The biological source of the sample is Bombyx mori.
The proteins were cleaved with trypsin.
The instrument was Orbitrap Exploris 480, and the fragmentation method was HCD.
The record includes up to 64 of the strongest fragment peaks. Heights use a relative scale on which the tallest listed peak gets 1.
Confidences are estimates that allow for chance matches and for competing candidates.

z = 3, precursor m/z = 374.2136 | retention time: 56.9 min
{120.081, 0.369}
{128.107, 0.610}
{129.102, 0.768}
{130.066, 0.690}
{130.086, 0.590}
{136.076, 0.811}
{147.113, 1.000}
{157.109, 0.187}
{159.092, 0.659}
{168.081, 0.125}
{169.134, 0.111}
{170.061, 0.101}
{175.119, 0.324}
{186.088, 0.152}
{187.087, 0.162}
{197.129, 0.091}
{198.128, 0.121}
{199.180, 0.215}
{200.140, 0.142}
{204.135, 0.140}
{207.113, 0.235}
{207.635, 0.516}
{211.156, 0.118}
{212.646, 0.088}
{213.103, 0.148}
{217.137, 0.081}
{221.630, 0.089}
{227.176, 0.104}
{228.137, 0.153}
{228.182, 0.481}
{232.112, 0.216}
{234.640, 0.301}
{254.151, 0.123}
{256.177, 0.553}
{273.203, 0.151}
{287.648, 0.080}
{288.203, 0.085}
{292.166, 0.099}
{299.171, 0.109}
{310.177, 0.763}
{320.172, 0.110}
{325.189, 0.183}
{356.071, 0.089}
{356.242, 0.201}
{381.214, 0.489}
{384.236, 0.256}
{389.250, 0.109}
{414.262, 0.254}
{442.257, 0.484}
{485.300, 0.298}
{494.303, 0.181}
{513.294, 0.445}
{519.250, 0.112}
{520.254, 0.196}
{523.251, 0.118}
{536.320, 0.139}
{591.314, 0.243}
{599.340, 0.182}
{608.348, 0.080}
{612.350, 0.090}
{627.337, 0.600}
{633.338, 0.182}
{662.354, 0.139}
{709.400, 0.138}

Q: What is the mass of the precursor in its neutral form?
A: (m/z − 1.00728) × 3 = 1119.619 Da.

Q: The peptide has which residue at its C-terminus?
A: Lysine, i.e. K.

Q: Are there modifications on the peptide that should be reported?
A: Negative.

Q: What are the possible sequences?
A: RVWANLAYK - 0.99

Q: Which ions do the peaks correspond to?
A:
147.113,y1
136.076,immonium Y
129.102,y1-18
310.177,y2
159.092,immonium W
627.337,b5
130.086,y1-17
256.177,b2
381.214,y3
442.257,b3
228.182,a2
513.294,b4
120.081,b2-17^2
485.300,a4
414.262,a3
591.314,y5-17
599.340,a5
494.303,y4
228.137,int. NL
186.088,int. AN
200.140,int. NL-28
662.354,y6-17
299.171,int. ANL
292.166,y2-18
221.630,b3^2

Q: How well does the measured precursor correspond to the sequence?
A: That is an error of +0.1 ppm, since the calculated m/z is 374.2136.

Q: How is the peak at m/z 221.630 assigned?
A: The identity of the m/z 221.630 peak is b3^2: the first 3 residues (RVW), charge 2+.